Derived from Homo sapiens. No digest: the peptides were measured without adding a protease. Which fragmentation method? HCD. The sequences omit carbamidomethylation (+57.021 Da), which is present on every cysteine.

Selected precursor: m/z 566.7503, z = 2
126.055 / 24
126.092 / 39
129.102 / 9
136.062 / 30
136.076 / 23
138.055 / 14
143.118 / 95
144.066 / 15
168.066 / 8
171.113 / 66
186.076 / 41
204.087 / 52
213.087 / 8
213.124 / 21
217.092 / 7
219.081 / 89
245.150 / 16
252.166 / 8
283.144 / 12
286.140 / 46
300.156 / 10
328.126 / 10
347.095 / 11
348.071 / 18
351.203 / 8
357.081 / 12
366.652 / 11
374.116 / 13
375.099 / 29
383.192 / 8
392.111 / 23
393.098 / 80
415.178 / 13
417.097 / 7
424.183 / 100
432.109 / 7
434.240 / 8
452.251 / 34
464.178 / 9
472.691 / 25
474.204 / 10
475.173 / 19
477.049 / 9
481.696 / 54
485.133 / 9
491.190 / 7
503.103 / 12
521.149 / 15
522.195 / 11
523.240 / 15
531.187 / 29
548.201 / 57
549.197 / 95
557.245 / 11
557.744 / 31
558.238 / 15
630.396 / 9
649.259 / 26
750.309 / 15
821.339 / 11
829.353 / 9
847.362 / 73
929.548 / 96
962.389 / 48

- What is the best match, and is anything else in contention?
  GIDPTGTYHGD [near certain]

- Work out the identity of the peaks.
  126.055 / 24 unknown
126.092 / 39 unknown
129.102 / 9 unknown
136.062 / 30 unknown
136.076 / 23 immonium Y
138.055 / 14 unknown
143.118 / 95 a2
144.066 / 15 unknown
168.066 / 8 unknown
171.113 / 66 b2
186.076 / 41 unknown
204.087 / 52 unknown
213.087 / 8 unknown
213.124 / 21 unknown
217.092 / 7 unknown
219.081 / 89 unknown
245.150 / 16 unknown
252.166 / 8 unknown
283.144 / 12 unknown
286.140 / 46 b3
300.156 / 10 unknown
328.126 / 10 y3
347.095 / 11 unknown
348.071 / 18 unknown
351.203 / 8 unknown
357.081 / 12 unknown
366.652 / 11 y7-H2O++
374.116 / 13 unknown
375.099 / 29 unknown
383.192 / 8 b4
392.111 / 23 unknown
393.098 / 80 unknown
415.178 / 13 y8-H2O++
417.097 / 7 unknown
424.183 / 100 y8++
432.109 / 7 unknown
434.240 / 8 unknown
452.251 / 34 unknown
464.178 / 9 unknown
472.691 / 25 y9-H2O++
474.204 / 10 unknown
475.173 / 19 unknown
477.049 / 9 unknown
481.696 / 54 y9++
485.133 / 9 unknown
491.190 / 7 y4
503.103 / 12 unknown
521.149 / 15 unknown
522.195 / 11 unknown
523.240 / 15 unknown
531.187 / 29 unknown
548.201 / 57 unknown
549.197 / 95 unknown
557.245 / 11 unknown
557.744 / 31 parent-H2O++
558.238 / 15 parent-NH3++
630.396 / 9 unknown
649.259 / 26 y6
750.309 / 15 y7
821.339 / 11 unknown
829.353 / 9 y8-H2O
847.362 / 73 y8
929.548 / 96 unknown
962.389 / 48 y9

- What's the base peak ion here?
  mz=424.183; ion=y8++; description=the last 8 residues (PTGTYHGD), charge 2+

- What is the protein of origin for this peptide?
  Tubulin beta-4A chain (TUBB4A, P04350), residues 29 to 39; number of other genes with the same peptide: 2.

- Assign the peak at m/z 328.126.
  What appears at m/z 328.126 is y3, namely the last 3 residues (HGD), charge 1+.

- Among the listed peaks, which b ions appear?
  b2, b3 and b4.